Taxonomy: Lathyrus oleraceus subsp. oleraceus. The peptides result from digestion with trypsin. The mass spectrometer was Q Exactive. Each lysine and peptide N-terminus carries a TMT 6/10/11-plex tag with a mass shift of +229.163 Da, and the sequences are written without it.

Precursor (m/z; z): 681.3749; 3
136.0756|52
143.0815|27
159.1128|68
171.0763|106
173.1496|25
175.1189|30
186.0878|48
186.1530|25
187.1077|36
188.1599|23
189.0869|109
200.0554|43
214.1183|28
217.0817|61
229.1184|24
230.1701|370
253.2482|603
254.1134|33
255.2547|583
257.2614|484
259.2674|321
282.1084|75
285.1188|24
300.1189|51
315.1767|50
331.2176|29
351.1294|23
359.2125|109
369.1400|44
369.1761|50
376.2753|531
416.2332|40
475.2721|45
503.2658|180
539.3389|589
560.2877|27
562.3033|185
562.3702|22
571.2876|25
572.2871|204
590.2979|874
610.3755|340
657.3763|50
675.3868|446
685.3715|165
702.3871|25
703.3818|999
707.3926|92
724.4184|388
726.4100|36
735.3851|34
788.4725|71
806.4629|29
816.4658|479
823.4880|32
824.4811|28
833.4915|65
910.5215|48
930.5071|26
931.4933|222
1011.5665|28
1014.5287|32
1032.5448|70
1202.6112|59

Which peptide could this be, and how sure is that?
EGSSIINTTSVNAYK
Estimated probability: 99%

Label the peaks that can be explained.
{"376.2753": "y(1)", "539.3389": "y(2)", "610.3755": "y(3)", "724.4184": "y(4)", "823.4880": "y(5)", "910.5215": "y(6)", "1011.5665": "y(7)", "359.2125": "b(1)", "416.2332": "b(2)", "503.2658": "b(3)", "590.2979": "b(4)", "703.3818": "b(5)", "816.4658": "b(6)", "930.5071": "b(7)", "707.3926": "y(4)-NH3", "806.4629": "y(5)-NH3", "572.2871": "b(4)-H2O", "685.3715": "b(5)-H2O", "1014.5287": "b(8)-NH3", "1202.6112": "b(10)-NH3", "331.2176": "a(1)", "475.2721": "a(3)", "562.3033": "a(4)", "675.3868": "a(5)", "788.4725": "a(6)", "159.1128": "internal SV-CO", "171.0763": "internal TS-H2O", "186.0878": "internal NA", "187.1077": "internal SV", "189.0869": "internal TS", "214.1183": "internal VN", "136.0756": "imm(Y)", "230.1701": "tag ion"}

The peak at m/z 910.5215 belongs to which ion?
At m/z 910.5215 the ion is y(6), which denotes the last 6 residues (SVNAYK), charge 1+.

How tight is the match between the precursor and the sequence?
The error is -3.4 ppm, given a calculated m/z of 681.3772.

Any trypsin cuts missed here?
None were missed.